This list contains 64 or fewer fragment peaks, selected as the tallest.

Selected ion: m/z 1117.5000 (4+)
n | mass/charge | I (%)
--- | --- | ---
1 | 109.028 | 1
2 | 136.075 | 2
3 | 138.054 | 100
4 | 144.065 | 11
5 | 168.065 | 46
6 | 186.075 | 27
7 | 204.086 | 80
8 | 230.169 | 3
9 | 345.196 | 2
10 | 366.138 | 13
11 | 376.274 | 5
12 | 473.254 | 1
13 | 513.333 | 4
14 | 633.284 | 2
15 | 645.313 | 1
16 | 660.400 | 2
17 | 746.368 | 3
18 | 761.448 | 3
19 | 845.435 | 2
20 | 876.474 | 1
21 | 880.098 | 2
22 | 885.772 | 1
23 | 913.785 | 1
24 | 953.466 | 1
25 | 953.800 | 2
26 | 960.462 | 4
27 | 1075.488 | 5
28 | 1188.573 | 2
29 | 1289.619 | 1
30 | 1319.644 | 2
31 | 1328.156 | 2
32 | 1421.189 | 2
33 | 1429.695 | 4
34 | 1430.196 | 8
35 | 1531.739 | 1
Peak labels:
- 136.075: Y immonium
- 138.054: oxonium HexNAc fragment
- 144.065: oxonium HexNAc fragment
- 168.065: oxonium HexNAc-2H2O
- 186.075: oxonium HexNAc-H2O
- 204.086: oxonium HexNAc
- 230.169: tag ion
- 345.196: b1+
- 366.138: oxonium HexHexNAc
- 376.274: y1+
- 473.254: b2+
- 513.333: y2+
- 633.284: b3+
- 660.400: y3+
- 746.368: b4+
- 761.448: y4+
- 845.435: b5+
- 876.474: y5+
- 885.772: Y0+++
- 953.466: Y1+++
- 953.800: Y1+++ isotope
- 960.462: b6+
- 1075.488: b7+
- 1188.573: b8+
- 1289.619: b9+
- 1328.156: Y0++
- 1429.695: Y1++
- 1430.196: Y1++ isotope
Call: (+229.16)-DQC(+57.02)IVDDITYNVNDTFHK(+229.16) carrying about 1810 Da of N-glycan of unsettled composition, taking the precursor as the M+2 isotope peak (90%)
Neutral mass: 4465.971 Da

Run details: Derived from Mus musculus. Sample details: material: primary lung fibroblasts; tmt channels: control, hypoosmotic, hyperosmotic, low temperature, high temperature (duplicates) mixed in one run. The protease here was trypsin. Run on Q Exactive, fragmented with HCD.